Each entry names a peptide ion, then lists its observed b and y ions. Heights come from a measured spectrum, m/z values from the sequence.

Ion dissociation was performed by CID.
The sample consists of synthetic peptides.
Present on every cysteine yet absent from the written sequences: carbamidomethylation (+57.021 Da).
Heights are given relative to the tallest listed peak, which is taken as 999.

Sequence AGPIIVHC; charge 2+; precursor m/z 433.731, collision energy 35
179.048;20 [y1],
226.119;10 [b3],
316.107;60 [y2],
339.203;50 [b4],
369.702;999 [y6(2+)],
398.213;50 [y7(2+)],
415.176;270 [y3],
452.287;80 [b5],
528.260;160 [y4],
551.355;40 [b6],
641.344;30 [y5],
688.414;30 [b7],
738.397;20 [y6]

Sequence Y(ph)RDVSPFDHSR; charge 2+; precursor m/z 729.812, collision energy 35
262.151;40 [y2],
331.156;20 [y5(2+)],
351.136;10 [b5(2+)],
399.210;629 [y3],
400.138;90 [b2],
423.199;10 [y7(2+)],
472.733;20 [y8(2+)],
514.237;50 [y4],
515.165;190 [b3],
530.710;30 [b8(2+)],
599.240;60 [b9(2+)],
608.297;30 [y10(2+)],
614.233;130 [b4],
642.756;80 [b10(2+)],
661.305;30 [y5],
701.265;150 [b5],
758.358;220 [y6],
845.390;140 [y7],
944.458;210 [y8],
945.387;100 [b7],
1059.485;70 [y9],
1060.414;999 [b8],
1197.472;50 [b9],
1215.587;20 [y10],
1284.505;60 [b10]

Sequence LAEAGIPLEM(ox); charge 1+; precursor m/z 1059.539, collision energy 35
505.233;999 [y4],
555.314;50 [b6],
618.317;20 [y5],
652.366;20 [b7],
675.338;30 [y6],
746.375;40 [y7],
765.451;60 [b8],
875.418;50 [y8],
894.493;160 [b9]

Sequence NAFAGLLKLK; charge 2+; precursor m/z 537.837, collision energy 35
186.087;130 [b2],
260.197;100 [y2],
333.156;629 [b3],
388.292;110 [y3],
404.193;110 [b4],
445.297;569 [y8(2+)],
461.214;20 [b5],
480.816;240 [y9(2+)],
501.376;180 [y4],
574.298;60 [b6],
614.460;80 [y5],
671.481;739 [y6],
687.382;60 [b7],
742.519;999 [y7],
815.477;40 [b8],
889.587;679 [y8],
928.561;180 [b9],
960.624;20 [y9]

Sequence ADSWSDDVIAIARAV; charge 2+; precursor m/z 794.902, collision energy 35
274.103;20 [b3],
345.224;190 [y3],
416.262;999 [y4],
460.183;30 [b4],
529.346;410 [y5],
547.215;20 [b5],
565.314;40 [y11(2+)],
600.383;789 [y6],
658.354;50 [y12(2+)],
662.242;60 [b6],
700.844;579 [b13(2+)],
701.870;80 [y13(2+)],
713.467;450 [y7],
736.362;400 [b14(2+)],
759.383;60 [y14(2+)],
777.269;200 [b7],
812.535;70 [y8],
876.337;250 [b8],
927.562;100 [y9],
989.421;390 [b9],
1042.589;200 [y10],
1060.458;310 [b10],
1129.621;210 [y11],
1173.542;689 [b11],
1244.579;190 [b12],
1315.700;10 [y12],
1400.680;40 [b13]